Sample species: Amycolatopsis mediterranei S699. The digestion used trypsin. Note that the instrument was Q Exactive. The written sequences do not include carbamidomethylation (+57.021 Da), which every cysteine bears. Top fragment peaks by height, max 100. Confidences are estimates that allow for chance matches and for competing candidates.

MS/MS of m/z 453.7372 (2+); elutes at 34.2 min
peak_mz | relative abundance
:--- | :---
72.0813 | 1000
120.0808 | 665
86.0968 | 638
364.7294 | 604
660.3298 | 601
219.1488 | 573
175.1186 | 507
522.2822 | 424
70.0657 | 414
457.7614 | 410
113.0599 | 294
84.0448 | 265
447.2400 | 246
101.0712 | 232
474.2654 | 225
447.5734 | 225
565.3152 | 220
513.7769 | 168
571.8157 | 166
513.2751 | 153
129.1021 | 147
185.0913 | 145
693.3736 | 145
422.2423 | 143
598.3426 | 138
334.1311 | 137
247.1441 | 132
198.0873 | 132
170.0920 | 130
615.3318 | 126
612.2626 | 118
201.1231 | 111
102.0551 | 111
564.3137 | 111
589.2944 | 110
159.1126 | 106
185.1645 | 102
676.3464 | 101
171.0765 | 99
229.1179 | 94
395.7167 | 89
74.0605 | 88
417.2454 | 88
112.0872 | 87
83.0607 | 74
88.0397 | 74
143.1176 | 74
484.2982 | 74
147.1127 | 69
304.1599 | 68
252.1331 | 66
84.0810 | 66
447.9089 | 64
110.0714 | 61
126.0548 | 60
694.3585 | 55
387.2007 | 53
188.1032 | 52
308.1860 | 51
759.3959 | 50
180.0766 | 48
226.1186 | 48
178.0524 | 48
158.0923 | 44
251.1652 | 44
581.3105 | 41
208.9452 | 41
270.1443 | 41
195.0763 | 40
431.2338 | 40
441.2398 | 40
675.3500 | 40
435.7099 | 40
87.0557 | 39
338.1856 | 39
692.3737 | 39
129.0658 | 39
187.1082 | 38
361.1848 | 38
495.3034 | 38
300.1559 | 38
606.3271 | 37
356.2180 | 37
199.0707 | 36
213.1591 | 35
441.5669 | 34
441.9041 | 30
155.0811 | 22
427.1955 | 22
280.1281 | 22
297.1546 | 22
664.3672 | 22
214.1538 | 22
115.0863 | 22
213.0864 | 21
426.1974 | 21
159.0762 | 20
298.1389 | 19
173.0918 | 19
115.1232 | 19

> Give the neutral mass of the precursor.
905.460 Da, from (m/z − 1.00728) × 2.

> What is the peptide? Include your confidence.
FVADLADR
P(correct): 99%
Not ruled out: -

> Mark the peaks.
72.0813 [V immonium], 120.0808 [F immonium], 86.0968 [L/I immonium], 660.3298 [y6], 219.1488 [a2], 175.1186 [y1], 474.2654 [y4], 247.1441 [b2], 589.2944 [y5], 112.0872 [R-NH3 immonium], 88.0397 [D immonium], 759.3959 [y7], 158.0923 [y1-NH3], 361.1848 [y3], 300.1559 [internal-ADL]

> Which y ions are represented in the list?
y1, y3, y4, y5, y6 and y7.

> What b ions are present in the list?
b2.

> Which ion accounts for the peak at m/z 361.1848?
m/z 361.1848 is identified as y3, representing the last 3 residues (ADR), charge 1+.

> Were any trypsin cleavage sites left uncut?
There are none.